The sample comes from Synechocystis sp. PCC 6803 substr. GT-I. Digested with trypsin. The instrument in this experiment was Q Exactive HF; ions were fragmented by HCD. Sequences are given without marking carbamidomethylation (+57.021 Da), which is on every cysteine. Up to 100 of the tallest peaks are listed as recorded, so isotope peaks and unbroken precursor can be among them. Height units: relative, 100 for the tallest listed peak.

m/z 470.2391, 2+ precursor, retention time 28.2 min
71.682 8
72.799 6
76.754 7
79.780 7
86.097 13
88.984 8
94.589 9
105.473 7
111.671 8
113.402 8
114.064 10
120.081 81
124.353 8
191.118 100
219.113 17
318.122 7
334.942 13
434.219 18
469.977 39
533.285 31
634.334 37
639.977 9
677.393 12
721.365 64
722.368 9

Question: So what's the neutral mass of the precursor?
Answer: Subtract 1.00728 from the m/z and multiply the result by 2: 938.464 Da.

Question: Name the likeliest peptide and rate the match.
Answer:
1) AFSTVVCR | near certain

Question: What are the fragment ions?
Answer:
  434.22 y3
  533.29 y4
  634.33 y5
  721.37 y6
  219.11 b2
  318.12 y2-NH3
  191.12 a2
  120.08 F immonium
  722.37 y6 isotope